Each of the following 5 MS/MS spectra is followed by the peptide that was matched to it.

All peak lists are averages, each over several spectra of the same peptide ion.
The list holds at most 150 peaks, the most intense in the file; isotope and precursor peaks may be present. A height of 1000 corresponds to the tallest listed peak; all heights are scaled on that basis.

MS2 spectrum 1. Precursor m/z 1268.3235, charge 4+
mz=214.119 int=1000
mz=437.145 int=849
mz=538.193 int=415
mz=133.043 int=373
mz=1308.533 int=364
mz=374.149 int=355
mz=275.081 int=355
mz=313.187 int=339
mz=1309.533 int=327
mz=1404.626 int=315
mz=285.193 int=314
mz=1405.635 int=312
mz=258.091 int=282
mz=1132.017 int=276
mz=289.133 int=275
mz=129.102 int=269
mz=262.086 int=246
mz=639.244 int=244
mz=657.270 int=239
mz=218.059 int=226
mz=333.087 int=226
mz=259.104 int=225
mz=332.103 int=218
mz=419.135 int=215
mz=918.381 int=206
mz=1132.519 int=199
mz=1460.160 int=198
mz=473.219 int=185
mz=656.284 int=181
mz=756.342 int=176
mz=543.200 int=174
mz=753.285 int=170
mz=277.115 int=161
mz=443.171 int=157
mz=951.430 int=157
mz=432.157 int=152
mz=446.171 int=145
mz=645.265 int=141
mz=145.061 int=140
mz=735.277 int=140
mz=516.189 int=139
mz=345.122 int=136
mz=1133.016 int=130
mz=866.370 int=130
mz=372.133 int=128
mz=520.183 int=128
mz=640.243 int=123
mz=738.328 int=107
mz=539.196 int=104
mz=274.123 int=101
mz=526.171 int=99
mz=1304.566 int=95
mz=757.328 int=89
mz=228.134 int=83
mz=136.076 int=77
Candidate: GGVVC(+57.02)GDLC(+57.02)VSGSRPVTGSVC(+57.02)SAPC(+57.02)NGNLVVSTGLC(+57.02)KPC(+57.02)GQLNTTC(+57.02)GGGS 90%
Organism: Homo sapiens
Order not fixed by the main ion series: G1-V3, G6-D7, L8-C9, V10-R14, P15-A23, P24-K37, P38-Q41, G47-S50
Peak annotations: 133.043 (imm C(cam)), 145.061 (y2-H2O), 214.119 (b3), 218.059 (internal C(+57.02)G), 228.134 (internal NL), 258.091 (internal PC(+57.02)), 259.104 (y4-H2O), 262.086 (internal TC(+57.02)), 274.123 (internal LC(+57.02)), 275.081 (internal C(+57.02)N), 277.115 (y4), 285.193 (a4), 289.133 (internal C(+57.02)K), 313.187 (b4), 332.103 (internal C(+57.02)NG), 333.087 (internal C(+57.02)GD), 372.133 (internal PC(+57.02)N), 419.135 (y5-H2O), 432.157 (internal VC(+57.02)GD), 437.145 (y5), 443.171 (internal APC(+57.02)N), 446.171 (internal C(+57.02)GDL), 473.219 (b5), 520.183 (y6-H2O), 538.193 (y6), 539.196 (y6+i), 543.200 (internal PC(+57.02)NGN), 639.244 (y7), 640.243 (y7+i), 645.265 (b7), 656.284 (internal PC(+57.02)NGNL), 735.277 (y8-H2O), 753.285 (y8), 866.370 (y9), 918.381 (b9), 1132.017 (b23²⁺), 1132.519 (b23²⁺+i), 1133.016 (b23²⁺+2i), 1308.533 (y13), 1309.533 (y13+i), 1404.626 (b14), 1405.635 (b14+i)

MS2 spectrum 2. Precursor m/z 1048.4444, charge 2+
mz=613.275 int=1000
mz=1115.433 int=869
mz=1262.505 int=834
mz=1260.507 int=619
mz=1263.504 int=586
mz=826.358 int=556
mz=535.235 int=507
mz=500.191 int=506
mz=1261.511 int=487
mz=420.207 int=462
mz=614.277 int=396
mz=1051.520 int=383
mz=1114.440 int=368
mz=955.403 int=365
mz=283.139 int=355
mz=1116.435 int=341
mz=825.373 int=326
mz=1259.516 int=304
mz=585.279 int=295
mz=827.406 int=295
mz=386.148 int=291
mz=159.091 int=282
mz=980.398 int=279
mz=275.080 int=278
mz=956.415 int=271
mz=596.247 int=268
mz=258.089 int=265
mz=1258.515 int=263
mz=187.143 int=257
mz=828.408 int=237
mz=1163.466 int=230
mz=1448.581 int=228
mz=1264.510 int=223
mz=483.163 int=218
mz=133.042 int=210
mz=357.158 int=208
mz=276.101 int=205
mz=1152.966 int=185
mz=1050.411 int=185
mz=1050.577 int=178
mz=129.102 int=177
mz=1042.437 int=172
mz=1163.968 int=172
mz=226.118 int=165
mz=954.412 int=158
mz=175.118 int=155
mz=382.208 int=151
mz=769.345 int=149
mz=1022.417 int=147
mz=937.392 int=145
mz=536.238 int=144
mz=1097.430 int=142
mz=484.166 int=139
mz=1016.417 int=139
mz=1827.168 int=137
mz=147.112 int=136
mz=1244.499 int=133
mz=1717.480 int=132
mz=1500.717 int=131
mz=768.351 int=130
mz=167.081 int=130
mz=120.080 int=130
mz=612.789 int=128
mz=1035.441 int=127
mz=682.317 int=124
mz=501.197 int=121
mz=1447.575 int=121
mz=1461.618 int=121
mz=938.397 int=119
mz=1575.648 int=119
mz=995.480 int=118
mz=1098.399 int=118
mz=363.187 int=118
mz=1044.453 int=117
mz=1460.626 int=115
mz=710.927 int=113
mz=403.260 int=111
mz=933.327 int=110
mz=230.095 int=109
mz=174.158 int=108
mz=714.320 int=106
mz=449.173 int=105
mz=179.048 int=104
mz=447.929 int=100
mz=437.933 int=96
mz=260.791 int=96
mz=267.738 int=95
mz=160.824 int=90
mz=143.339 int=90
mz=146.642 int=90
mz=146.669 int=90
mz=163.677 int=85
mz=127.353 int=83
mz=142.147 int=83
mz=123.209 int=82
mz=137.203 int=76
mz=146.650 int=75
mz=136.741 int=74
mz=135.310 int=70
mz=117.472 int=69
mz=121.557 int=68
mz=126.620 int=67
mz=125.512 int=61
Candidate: SGFVGSGGWFC(+57.02)EGSFNGSEK 90%
Organism: Homo sapiens
Order not fixed by the main ion series: S1-G8, W9-F10, S14-N16, S18-E19
Peak annotations: 120.080 (imm F), 129.102 (y1-H2O), 133.042 (imm C(cam)), 147.112 (y1), 159.091 (imm W), 363.187 (y3), 420.207 (y4), 768.351 (y7), 825.373 (y8), 937.392 (y9-NH3), 938.397 (y9-NH3+i), 954.412 (y9), 1097.430 (y10-NH3), 1114.440 (y10), 1244.499 (y11-NH3), 1447.575 (y12)

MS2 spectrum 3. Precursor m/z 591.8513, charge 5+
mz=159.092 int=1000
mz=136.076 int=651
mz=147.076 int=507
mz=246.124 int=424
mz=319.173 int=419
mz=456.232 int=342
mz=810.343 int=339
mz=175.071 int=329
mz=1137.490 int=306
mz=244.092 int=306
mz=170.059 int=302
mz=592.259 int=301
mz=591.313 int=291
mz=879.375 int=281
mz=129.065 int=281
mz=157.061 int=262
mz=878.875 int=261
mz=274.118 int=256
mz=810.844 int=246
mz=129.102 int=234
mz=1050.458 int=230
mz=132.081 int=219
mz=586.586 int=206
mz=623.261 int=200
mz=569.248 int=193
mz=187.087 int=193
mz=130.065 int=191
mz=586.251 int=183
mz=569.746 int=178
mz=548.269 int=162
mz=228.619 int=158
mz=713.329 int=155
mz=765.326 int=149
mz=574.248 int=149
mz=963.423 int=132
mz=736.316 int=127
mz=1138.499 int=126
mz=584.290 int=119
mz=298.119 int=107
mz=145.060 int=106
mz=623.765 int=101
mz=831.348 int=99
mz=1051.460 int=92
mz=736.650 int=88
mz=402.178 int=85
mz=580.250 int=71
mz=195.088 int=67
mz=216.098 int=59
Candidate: SSSWQSSGYTQHGSGSGHSSSYEQHGSR 90%
Organism: Homo sapiens
Order not fixed by the main ion series: S3-Q11, G13-H18, S21-Y22, G26-R28
Peak annotations: 136.076 (imm Y), 145.060 (internal SG), 147.076 (a2), 157.061 (b2-H2O), 159.092 (imm W), 175.071 (b2), 195.088 (internal HG), 216.098 (internal QS), 228.619 (y4²⁺), 244.092 (b3-H2O), 246.124 (internal SW-CO), 274.118 (internal SW), 319.173 (y3), 402.178 (internal SWQ), 456.232 (y4), 569.248 (y10²⁺), 569.746 (y10²⁺+i), 584.290 (y5), 586.251 (y17³⁺), 586.586 (y17³⁺+i), 713.329 (y6), 810.343 (y16²⁺), 810.844 (y16²⁺+i), 878.875 (y17²⁺), 879.375 (y17²⁺+i), 963.423 (y8), 1050.458 (y9), 1051.460 (y9+i), 1137.490 (y10), 1138.499 (y10+i)

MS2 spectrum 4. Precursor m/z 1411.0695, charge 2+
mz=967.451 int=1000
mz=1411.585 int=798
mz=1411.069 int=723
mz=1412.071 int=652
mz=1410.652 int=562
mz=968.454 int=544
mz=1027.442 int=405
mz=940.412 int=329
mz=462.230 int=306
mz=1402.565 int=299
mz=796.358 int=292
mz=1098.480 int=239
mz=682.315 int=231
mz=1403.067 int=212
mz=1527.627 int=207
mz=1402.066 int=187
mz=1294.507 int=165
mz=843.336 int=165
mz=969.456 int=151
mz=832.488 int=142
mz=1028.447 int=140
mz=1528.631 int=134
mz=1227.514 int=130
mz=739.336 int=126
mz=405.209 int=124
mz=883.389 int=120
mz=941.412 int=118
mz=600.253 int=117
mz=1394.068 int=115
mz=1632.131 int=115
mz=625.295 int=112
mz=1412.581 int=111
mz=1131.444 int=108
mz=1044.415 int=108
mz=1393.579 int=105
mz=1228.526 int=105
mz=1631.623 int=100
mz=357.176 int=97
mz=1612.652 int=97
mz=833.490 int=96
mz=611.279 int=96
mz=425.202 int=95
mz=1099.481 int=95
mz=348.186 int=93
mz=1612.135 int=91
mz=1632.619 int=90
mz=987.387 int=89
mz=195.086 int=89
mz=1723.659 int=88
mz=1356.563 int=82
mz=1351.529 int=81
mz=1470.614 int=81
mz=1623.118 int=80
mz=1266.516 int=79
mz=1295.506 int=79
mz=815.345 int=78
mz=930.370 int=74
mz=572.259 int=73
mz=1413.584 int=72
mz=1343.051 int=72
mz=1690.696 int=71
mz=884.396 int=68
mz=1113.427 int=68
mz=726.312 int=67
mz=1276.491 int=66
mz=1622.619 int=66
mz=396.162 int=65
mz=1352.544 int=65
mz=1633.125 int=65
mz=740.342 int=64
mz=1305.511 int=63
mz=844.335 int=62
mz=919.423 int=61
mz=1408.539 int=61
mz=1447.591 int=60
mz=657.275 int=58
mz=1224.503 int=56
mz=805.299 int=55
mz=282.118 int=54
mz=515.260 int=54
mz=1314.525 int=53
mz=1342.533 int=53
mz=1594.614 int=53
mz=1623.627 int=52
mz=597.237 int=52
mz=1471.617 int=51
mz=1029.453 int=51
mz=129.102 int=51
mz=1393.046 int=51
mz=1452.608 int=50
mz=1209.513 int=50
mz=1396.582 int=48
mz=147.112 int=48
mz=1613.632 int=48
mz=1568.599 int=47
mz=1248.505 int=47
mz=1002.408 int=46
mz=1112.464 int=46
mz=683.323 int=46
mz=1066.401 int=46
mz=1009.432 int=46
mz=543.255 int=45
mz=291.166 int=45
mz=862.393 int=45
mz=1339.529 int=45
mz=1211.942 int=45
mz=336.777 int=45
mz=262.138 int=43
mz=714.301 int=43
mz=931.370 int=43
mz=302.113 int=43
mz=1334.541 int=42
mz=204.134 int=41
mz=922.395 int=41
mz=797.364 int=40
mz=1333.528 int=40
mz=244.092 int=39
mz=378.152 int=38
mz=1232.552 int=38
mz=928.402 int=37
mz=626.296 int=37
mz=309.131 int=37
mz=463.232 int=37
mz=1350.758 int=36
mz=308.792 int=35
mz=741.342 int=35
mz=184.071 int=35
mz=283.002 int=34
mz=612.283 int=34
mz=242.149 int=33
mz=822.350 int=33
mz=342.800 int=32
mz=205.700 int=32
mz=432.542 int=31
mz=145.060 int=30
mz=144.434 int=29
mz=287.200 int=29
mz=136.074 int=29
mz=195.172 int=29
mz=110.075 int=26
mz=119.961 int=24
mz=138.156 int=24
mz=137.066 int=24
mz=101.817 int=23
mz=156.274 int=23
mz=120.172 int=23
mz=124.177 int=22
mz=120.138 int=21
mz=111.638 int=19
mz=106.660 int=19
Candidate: HGGGSGFGGESGGSYGGGEEASGSGGGYGGGSGK 99%
Organism: Homo sapiens
Order not fixed by the main ion series: G6-F7
Peak annotations: 129.102 (y1-H2O), 136.074 (imm Y), 145.060 (internal GS), 147.112 (y1), 195.086 (b2), 204.134 (y2), 244.092 (internal GGE), 291.166 (y3), 309.131 (b4), 348.186 (y4), 378.152 (b5-H2O), 396.162 (b5), 405.209 (y5), 462.230 (y6), 463.232 (y6+i), 572.259 (a7), 600.253 (b7), 625.295 (y7), 626.296 (y7+i), 657.275 (b8), 682.315 (y8), 683.323 (y8+i), 714.301 (b9), 739.336 (y9), 740.342 (y9+i), 741.342 (y9+2i), 796.358 (y10), 797.364 (y10+i), 815.345 (a10), 843.336 (b10), 844.335 (b10+i), 883.389 (y11), 884.396 (y11+i), 922.395 (y12-H2O), 930.370 (b11), 931.370 (b11+i), 940.412 (y12), 941.412 (y12+i), 987.387 (b12), 1009.432 (y13-H2O), 1027.442 (y13), 1028.447 (y13+i), 1029.453 (y13+2i), 1044.415 (b13), 1098.480 (y14), 1099.481 (y14+i), 1113.427 (b14-H2O), 1131.444 (b14), 1209.513 (y15-H2O), 1227.514 (y15), 1228.526 (y15+i), 1248.505 (y30-NH3²⁺), 1266.516 (a15), 1276.491 (b15-H2O), 1294.507 (b15), 1295.506 (b15+i), 1305.511 (y32-NH3²⁺), 1333.528 (b16-H2O), 1334.541 (b16-H2O+i), 1339.529 (y16-NH3), 1342.533 (y33²⁺), 1343.051 (y33²⁺+i), 1351.529 (b16), 1352.544 (b16+i), 1356.563 (y16), 1402.066 (p-H2O²⁺), 1402.565 (p-H2O²⁺+i), 1403.067 (p-H2O²⁺+2i), 1408.539 (b17), 1411.069 (p²⁺), 1411.585 (p²⁺+i), 1412.071 (p²⁺+2i), 1412.581 (p²⁺+3i), 1452.608 (y18-H2O), 1470.614 (y18), 1471.617 (y18+i), 1527.627 (y19), 1528.631 (y19+i), 1594.614 (b19), 1690.696 (y20), 1723.659 (b20)

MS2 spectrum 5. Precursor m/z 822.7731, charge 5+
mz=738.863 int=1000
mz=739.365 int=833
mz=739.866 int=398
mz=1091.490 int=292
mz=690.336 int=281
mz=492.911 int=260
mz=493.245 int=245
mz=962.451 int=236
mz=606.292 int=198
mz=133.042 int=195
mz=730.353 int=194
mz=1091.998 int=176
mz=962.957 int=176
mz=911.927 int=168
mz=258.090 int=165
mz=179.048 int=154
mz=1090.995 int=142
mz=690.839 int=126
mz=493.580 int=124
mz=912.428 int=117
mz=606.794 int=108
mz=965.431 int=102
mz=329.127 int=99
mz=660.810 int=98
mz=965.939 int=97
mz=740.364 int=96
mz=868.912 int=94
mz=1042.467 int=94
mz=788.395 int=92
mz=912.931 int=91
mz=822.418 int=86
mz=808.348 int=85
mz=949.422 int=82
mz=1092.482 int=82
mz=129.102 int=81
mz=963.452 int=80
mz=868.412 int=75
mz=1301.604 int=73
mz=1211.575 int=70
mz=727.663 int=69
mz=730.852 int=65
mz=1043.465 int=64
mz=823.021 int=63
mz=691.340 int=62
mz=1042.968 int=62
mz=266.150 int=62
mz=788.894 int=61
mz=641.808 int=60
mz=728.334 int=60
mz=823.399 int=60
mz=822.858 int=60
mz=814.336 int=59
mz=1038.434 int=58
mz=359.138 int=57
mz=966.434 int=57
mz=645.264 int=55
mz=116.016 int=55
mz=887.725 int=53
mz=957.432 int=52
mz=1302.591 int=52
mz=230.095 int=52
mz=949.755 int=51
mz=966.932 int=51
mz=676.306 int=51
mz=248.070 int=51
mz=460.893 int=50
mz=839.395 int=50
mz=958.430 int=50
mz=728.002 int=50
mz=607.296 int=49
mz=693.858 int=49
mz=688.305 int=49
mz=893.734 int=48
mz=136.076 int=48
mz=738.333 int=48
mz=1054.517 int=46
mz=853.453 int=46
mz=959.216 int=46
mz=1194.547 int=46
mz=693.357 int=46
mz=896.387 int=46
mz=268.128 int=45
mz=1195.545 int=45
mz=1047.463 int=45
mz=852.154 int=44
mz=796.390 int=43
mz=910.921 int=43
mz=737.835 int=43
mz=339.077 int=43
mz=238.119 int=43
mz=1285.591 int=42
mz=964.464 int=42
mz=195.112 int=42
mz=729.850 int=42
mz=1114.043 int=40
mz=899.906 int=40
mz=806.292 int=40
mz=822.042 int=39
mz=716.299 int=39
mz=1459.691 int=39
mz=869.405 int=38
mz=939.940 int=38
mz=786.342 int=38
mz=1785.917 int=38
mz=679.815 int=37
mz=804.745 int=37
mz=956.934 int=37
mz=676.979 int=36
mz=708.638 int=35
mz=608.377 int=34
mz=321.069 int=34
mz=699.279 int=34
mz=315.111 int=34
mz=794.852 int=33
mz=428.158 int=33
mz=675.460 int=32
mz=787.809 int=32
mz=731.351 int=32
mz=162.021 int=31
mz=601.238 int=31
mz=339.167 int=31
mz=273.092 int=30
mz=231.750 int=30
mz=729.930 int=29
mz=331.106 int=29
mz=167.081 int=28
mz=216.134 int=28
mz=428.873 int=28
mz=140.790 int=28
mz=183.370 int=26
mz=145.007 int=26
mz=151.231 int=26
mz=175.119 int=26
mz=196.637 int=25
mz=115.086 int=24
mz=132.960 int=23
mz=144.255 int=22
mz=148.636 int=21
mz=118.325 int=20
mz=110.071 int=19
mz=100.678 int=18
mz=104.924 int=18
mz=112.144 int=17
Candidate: PC(+57.02)ATTNAC(+57.02)SKPIGPC(+57.02)LSNPC(+57.02)TSC(+57.02)VPPAPC(+57.02)TPC(+57.02)APRPR 99%
Organism: Homo sapiens
Order not fixed by the main ion series: P1-C2, T4-N6, C8-I12, P14-C15, L16-N18, P28-T30, P31-P36
Peak annotations: 133.042 (imm C(cam)), 175.119 (y1), 195.112 (internal PP), 216.134 (internal SK), 230.095 (a2), 248.070 (internal C(+57.02)S), 258.090 (b2), 266.150 (internal PPA), 315.111 (internal GPC(+57.02)), 329.127 (b3), 359.138 (internal PC(+57.02)T), 492.911 (y13³⁺), 493.245 (y13³⁺+i), 493.580 (y13³⁺+2i), 606.292 (y10²⁺), 606.794 (y10²⁺+i), 607.296 (y10²⁺+2i), 641.808 (y11²⁺), 645.264 (b6), 679.815 (b13²⁺), 688.305 (a7), 690.336 (y12²⁺), 690.839 (y12²⁺+i), 691.340 (y12²⁺+2i), 699.279 (b7-NH3), 716.299 (b7), 727.663 (y19³⁺), 728.002 (y19³⁺+i), 728.334 (y19³⁺+2i), 729.850 (y13-H2O²⁺), 730.353 (y13-NH3²⁺), 730.852 (y13-NH3²⁺+i), 731.351 (y13-NH3²⁺+2i), 738.863 (y13²⁺), 739.365 (y13²⁺+i), 739.866 (y13²⁺+2i), 740.364 (y13²⁺+3i), 788.395 (y14²⁺), 788.894 (y14²⁺+i), 808.348 (b15²⁺), 853.453 (y7), 868.412 (y15²⁺), 868.912 (y15²⁺+i), 869.405 (y15²⁺+2i), 899.906 (b17-NH3²⁺), 911.927 (y16²⁺), 912.428 (y16²⁺+i), 912.931 (y16²⁺+2i), 962.451 (y17²⁺), 962.957 (y17²⁺+i), 963.452 (y17²⁺+2i), 965.431 (b18²⁺), 965.939 (b18²⁺+i), 966.434 (b18²⁺+2i), 966.932 (b18²⁺+3i), 1042.467 (y18²⁺), 1042.968 (y18²⁺+i), 1043.465 (y18²⁺+2i), 1090.995 (y19²⁺), 1091.490 (y19²⁺+i), 1091.998 (y19²⁺+2i), 1092.482 (y19²⁺+3i), 1194.547 (y10-NH3), 1195.545 (y10-NH3+i), 1211.575 (y10), 1301.604 (b12), 1302.591 (b12+i), 1459.691 (y13-NH3)

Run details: Derived from Homo sapiens. MS2 fragmentation method: HCD.